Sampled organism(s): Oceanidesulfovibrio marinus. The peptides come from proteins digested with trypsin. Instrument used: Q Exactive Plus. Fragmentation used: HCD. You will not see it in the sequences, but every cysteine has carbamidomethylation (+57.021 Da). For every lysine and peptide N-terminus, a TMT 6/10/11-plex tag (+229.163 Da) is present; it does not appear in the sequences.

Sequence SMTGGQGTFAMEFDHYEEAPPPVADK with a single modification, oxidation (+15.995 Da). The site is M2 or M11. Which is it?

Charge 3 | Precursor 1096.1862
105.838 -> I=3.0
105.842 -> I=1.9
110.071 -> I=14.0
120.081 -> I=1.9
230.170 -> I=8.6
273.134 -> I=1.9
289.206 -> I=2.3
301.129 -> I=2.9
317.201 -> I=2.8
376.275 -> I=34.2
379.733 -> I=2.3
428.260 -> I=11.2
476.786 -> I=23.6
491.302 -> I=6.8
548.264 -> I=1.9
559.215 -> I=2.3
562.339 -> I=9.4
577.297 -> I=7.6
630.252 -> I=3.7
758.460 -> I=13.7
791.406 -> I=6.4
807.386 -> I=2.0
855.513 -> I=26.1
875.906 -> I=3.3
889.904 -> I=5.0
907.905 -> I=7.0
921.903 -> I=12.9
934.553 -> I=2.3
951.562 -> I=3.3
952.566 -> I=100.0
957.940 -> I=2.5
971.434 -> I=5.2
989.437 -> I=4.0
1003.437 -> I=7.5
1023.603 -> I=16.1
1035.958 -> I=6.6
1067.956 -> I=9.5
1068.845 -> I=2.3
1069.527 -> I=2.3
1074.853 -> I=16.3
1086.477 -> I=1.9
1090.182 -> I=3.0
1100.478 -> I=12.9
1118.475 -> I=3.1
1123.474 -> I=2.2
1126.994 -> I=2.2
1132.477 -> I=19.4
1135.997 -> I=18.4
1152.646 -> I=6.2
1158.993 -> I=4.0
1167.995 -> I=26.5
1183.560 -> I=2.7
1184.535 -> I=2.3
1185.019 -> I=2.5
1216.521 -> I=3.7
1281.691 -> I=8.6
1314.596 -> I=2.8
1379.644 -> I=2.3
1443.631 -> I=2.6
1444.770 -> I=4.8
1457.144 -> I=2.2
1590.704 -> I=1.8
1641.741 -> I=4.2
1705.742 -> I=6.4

The site that agrees with b6 at 807.386 and b10 at 1183.560 is M2 and not M11. site: M2 | peptide: SM(ox)TGGQGTFAMEFDHYEEAPPPVADK.

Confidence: confident
Matched peaks: 376.275 is y1 +K, 491.302 is y2 +D, 562.339 is y3 +A, 758.460 is y5 +PV, 379.733 is y5 2+, 855.513 is y6 +P, 428.260 is y6 2+, 952.566 is y7 +P, 476.786 is y7 2+, 1023.603 is y8 +A, 1152.646 is y9 +E, 1281.691 is y10 +E, 791.406 is y12 2+ +HY, 317.201 is b1 +S, 807.386 is b6, 1183.560 is b10, 1314.596 is b11 +M, 1443.631 is b12 +E, 1590.704 is b13 +F, 1705.742 is b14 +D, 921.903 is b15 2+ +H, 1003.437 is b16 2+ +Y, 1067.956 is b17 2+ +E, 1132.477 is b18 2+ +E, 1167.995 is b19 2+ +A, 1216.521 is b20 2+ +P, 934.553 is y7-H2O, 1379.644 is b12-CH4SO, 1641.741 is b14-CH4SO, 1123.474 is b18-H2O 2+, 1158.993 is b19-H2O 2+, 289.206 is a1, 1074.853 is precursor-CH4SO 3+, 1090.182 is precursor-H2O 3+, 273.134 is internal-HY-CO, 301.129 is internal-HY, 559.215 is internal-HYEE, 577.297 is internal-PPPVAD, 110.071 is H immonium, 120.081 is F immonium, 230.170 is tag ion